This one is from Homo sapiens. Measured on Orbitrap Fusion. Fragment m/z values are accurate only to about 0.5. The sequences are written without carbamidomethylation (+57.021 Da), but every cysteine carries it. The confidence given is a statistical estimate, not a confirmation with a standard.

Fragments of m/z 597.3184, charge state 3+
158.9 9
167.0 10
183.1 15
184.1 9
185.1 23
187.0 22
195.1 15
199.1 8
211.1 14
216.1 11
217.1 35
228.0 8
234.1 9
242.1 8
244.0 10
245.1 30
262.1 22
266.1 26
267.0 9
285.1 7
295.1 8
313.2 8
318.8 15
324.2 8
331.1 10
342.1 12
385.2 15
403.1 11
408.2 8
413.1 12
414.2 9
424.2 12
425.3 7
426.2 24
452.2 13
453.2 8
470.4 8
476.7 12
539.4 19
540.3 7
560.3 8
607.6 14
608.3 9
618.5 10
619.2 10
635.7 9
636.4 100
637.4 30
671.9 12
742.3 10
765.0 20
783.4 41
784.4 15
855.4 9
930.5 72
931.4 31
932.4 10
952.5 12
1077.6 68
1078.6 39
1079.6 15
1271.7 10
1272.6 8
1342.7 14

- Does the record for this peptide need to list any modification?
  Yes (a heavy SILAC label on R15).

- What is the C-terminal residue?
  Arginine, i.e. R.

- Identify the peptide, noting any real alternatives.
    FNSVAGHFFFPLLQR(+10) | 0.99

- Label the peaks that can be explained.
  167.0 y1-18, 185.1 y1, 234.1 a2, 244.0 b2-18, 245.1 b2-17, 262.1 b2, 295.1 y2-18, 313.2 y2, 318.8 y5^2+, 331.1 b3-18, 408.2 y3-18, 426.2 y3, 539.4 y4, 540.3 y4 M+1, 608.3 y9^2+, 636.4 y5, 637.4 y5 M+1, 671.9 y11^2+, 765.0 y13^2+, 783.4 y6, 784.4 y6 M+1, 930.5 y7, 931.4 y7 M+1, 1077.6 y8, 1078.6 y8 M+1, 1271.7 y10, 1272.6 y10 M+1, 1342.7 y11

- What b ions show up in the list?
  b2.